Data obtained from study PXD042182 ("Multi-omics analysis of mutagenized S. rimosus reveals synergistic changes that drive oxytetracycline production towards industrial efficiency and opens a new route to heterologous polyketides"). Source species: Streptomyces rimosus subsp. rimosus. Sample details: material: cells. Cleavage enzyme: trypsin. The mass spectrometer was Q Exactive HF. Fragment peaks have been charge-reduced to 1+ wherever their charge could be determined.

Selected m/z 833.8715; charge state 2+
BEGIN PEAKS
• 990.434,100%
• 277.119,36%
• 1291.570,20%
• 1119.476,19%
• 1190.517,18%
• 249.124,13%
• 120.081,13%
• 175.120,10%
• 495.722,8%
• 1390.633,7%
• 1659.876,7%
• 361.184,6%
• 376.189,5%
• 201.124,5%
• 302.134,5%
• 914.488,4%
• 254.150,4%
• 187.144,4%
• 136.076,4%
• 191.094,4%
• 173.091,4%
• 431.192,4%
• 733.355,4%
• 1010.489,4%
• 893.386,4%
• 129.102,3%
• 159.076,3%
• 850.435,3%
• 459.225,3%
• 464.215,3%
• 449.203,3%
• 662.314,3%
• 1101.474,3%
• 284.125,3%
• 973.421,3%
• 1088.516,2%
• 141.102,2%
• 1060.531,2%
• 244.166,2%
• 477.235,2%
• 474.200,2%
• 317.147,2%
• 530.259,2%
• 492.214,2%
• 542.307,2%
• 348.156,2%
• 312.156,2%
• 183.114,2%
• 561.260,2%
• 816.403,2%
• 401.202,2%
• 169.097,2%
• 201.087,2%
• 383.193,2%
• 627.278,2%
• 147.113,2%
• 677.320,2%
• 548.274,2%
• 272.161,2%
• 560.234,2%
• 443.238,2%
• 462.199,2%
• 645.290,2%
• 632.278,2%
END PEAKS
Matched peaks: y1 +R (175.120), y3 +GE (361.184), y5 +AE (561.260), y6 +T (662.314), y7 +A (733.355), y8 +C[Carbamidomethyl] (893.386), y9 +P (990.434), y9²⁺ (495.722), y10 +E (1119.476), y11 +A (1190.517), y12 +T (1291.570), y13 +V (1390.633), b2 +FE (277.119), b3 +V (376.189), b4 +T (477.235), b5 +A (548.274), b6 +E (677.320), y6-NH3 (645.290), y9-NH3 (973.421), y10-H2O (1101.474), b4-H2O (459.225), b5-H2O (530.259), a2 (249.124), internal TA (173.091), internal VT-H2O (183.114), internal AE (201.087), internal VT (201.124), internal VTA-H2O (254.150), internal VTA (272.161), internal TAE-H2O (284.125), internal TAE (302.134), internal EVTA (401.202), Imm-F (120.081)
Interpretation: FEVTAEPC[Carbamidomethyl]ATAEGER
Confidence in the match: 0.99
Elemental formula: C69H107N19O27S
Calculated monoisotopic mass: 1665.7305 Da
Bonds covered: 11 of 14
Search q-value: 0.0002
Source protein: DUF3145 domain-containing protein (SRIMR7_28160, A0ABY3Z7B3)
Position in protein: 74-88
Observed mass: 1665.728 Da